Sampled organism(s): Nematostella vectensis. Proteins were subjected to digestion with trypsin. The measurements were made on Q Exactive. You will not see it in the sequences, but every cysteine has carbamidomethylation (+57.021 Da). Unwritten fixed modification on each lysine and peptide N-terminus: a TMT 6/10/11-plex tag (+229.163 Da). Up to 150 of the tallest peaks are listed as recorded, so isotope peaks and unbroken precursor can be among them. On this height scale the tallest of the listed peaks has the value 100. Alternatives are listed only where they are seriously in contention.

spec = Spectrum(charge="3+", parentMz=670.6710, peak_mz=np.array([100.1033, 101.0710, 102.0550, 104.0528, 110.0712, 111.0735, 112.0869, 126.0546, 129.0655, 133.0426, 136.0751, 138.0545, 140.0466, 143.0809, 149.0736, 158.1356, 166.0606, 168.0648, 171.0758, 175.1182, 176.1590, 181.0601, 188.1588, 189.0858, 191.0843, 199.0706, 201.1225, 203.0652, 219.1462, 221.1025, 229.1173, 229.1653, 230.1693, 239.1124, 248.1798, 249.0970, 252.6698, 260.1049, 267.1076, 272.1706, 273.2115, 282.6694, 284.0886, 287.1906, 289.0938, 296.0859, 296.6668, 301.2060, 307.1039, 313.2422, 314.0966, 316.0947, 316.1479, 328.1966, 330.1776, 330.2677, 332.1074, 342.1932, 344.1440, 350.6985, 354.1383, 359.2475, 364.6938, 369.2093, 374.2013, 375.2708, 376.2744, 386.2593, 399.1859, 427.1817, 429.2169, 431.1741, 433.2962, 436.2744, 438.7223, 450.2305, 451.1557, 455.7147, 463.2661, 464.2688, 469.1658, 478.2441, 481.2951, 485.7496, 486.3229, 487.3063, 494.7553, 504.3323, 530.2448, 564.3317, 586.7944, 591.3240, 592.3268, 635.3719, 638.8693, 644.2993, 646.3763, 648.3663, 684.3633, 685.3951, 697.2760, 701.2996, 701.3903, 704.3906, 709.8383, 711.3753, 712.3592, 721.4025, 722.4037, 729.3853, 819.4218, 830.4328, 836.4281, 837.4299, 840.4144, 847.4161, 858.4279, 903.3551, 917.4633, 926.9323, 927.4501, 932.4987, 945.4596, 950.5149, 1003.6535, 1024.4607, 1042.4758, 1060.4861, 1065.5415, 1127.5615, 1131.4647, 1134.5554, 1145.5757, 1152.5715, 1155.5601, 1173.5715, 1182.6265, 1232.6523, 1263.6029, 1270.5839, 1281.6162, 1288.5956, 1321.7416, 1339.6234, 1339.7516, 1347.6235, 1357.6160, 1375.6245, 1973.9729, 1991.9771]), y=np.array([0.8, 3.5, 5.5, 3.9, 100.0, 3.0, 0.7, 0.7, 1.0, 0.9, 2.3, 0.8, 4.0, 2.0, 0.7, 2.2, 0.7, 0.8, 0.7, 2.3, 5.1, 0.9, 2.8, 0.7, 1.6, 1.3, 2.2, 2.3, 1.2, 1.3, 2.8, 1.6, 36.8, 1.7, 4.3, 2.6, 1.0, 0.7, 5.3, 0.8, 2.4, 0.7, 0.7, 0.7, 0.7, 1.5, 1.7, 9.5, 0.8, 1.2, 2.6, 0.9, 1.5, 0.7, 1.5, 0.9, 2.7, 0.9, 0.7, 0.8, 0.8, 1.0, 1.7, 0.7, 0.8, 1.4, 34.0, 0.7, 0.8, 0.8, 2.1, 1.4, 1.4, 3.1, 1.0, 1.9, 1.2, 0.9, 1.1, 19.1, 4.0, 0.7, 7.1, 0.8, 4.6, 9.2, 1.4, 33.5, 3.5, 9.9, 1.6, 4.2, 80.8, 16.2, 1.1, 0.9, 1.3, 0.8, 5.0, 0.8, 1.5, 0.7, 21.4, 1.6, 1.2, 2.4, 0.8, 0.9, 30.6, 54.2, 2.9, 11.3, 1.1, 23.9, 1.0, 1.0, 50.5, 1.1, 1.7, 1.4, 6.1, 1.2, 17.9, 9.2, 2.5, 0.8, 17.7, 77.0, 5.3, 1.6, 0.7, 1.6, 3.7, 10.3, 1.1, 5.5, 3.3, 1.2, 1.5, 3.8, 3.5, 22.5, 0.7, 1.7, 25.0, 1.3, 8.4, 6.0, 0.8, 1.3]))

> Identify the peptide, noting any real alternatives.
AYQHESDLDSMQK (99%)

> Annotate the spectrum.
- immonium Q, 101.07
- immonium E, 102.06
- immonium M, 104.05
- immonium H, 110.07
- immonium H iso1, 111.07
- immonium Y, 136.08
- int. DL-CO, 201.12
- int. SD, 203.07
- int. DL, 229.12
- whole tag, 230.17
- int. HE-CO, 239.11
- int. HE-H2O, 249.10
- y2++, 252.67
- int. MQ, 260.10
- int. HE, 267.11
- a1, 273.21
- b1, 301.21
- int. ESD-H2O, 314.10
- int. SDL, 316.15
- int. ESD, 332.11
- int. DLD, 344.14
- int. HES, 354.14
- y1-NH3, 359.25
- y1, 376.27
- int. SDLD, 431.17
- a2, 436.27
- b2, 464.27
- int. HESD, 469.17
- y2-H2O, 486.32
- y2-NH3, 487.31
- y2, 504.33
- a3, 564.33
- b3, 592.33
- y3, 635.37
- a4, 701.39
- y4-H2O, 704.39
- y10++, 709.84
- b4-H2O, 711.38
- b4-NH3, 712.36
- y4, 722.40
- b4, 729.39
- y5-H2O, 819.42
- a5, 830.43
- y5, 837.43
- b5-H2O, 840.41
- b5, 858.43
- a6, 917.46
- b6-H2O, 927.45
- y6-H2O, 932.50
- b6, 945.46
- y6, 950.51
- b7-H2O, 1042.48
- b7, 1060.49
- y7, 1065.54
- y8-H2O, 1134.56
- a8, 1145.58
- y8, 1152.57
- b8-H2O, 1155.56
- b8, 1173.57
- y9-H2O, 1263.60
- b9-H2O, 1270.58
- y9, 1281.62
- b9, 1288.60
- a10, 1347.62
- b10-H2O, 1357.62
- b10, 1375.62

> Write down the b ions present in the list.
b1, b2, b3, b4, b5, b6, b7, b8, b9 and b10.